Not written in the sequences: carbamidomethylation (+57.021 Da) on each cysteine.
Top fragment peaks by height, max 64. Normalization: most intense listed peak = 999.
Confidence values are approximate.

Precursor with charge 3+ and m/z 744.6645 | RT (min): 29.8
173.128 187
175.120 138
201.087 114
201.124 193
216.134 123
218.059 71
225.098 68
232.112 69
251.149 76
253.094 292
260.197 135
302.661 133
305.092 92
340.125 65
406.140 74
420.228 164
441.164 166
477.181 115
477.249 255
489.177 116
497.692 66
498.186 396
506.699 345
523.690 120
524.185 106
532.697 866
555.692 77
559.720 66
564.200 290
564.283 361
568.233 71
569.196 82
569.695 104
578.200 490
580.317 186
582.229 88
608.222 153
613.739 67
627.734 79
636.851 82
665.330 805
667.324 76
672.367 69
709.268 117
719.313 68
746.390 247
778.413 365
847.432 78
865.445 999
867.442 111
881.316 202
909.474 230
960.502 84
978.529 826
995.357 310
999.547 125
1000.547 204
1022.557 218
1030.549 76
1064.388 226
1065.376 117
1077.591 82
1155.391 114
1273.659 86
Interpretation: DHSHMTGDNCVLSLTSGCLK [0.99]
Modifications: only the fixed ones
Formula: C89H146N28O33S3
Mass error: -2.4 ppm
Explained intensity: 60%
Protein match: Eukaryotic translation initiation factor 3 subunit I (EmuJ_000297200, A0A068XXD9)
Residues: 129-148
Species: Echinococcus multilocularis
Stretches of unproven order: D1-H2, G7-D8, L19-K20
Labelled peaks: 260.197 y2 | 420.228 y3 | 477.249 y4 | 564.283 y5 | 665.330 y6 | 778.413 y7 | 865.445 y8 | 978.529 y9 | 1077.591 y10 | 253.094 b2 | 340.125 b3 | 477.181 b4 | 608.222 b5 | 709.268 b6 | 881.316 b8 | 441.164 b8^2 | 995.357 b9 | 498.186 b9^2 | 1155.391 b10 | 578.200 b10^2 | 627.734 b11^2 | 847.432 y8-H2O | 489.177 b9-H2O^2 | 569.196 b10-H2O^2 | 225.098 a2 | 173.128 int. LS-CO | 201.124 int. LS | 218.059 int. GC | 305.092 int. SGC | 406.140 int. TSGC | 569.695 b10-H2O^2 iso1

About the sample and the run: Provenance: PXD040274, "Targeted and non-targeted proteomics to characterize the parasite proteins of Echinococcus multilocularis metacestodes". Taxon: Echinococcus multilocularis. Proteolysis was carried out with trypsin. Fragmentation technique: HCD.